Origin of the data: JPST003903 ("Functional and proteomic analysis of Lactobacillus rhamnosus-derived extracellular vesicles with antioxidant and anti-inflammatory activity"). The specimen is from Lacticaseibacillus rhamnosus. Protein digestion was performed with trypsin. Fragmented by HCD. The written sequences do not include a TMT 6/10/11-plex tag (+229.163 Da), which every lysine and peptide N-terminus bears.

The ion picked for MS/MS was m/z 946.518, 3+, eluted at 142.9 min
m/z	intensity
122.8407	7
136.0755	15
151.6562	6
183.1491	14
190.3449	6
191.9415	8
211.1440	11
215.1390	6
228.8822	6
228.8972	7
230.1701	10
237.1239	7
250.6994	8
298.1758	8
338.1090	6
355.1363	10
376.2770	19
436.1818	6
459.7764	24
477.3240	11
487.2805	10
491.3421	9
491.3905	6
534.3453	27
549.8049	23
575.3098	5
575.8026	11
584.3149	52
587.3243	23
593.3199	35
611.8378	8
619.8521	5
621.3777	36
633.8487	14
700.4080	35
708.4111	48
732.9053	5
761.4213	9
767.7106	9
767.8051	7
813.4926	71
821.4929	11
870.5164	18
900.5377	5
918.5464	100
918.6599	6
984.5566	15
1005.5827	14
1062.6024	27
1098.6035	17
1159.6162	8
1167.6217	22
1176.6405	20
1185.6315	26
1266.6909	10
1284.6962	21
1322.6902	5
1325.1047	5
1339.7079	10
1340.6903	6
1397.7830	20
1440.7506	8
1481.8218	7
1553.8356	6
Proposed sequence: IEDLIGNNSVLTYNGSPLSSGTK
How sure: 99%
Monoisotopic mass: 2836.5224 Da; Intensity explained: 71%; Cleavages seen: 20 of 22; Source protein: Transcriptional regulator (BWR10_10585, A0A0D6U5T3); Taxon: Lacticaseibacillus rhamnosus; Precursor neutral mass: 2836.532 Da; Stretches of unproven order: I1-D3
Peak assignments: 376.2770: y1+; 477.3240: y2+; 534.3453: y3+; 621.3777: y4+; 708.4111: y5+; 821.4929: y6+; 918.5464: y7+; 459.7764: y7++; 1005.5827: y8+; 1062.6024: y9+; 1176.6405: y10+; 1339.7079: y11+; 1440.7506: y12+; 1553.8356: y13+; 587.3243: b3+; 700.4080: b4+; 813.4926: b5+; 870.5164: b6+; 984.5566: b7+; 1098.6035: b8+; 1185.6315: b9+; 1284.6962: b10+; 1397.7830: b11+; 900.5377: y7-H2O+; 1159.6162: y10-NH3+; 1322.6902: y11-NH3+; 1167.6217: b9-H2O+; 1266.6909: b10-H2O+; 183.1491: internal PL-CO; 211.1440: internal PL; 215.1390: internal LT; 298.1758: internal SPL; 436.1818: internal TYNG; 136.0755: Imm-Y; 230.1701: intact tag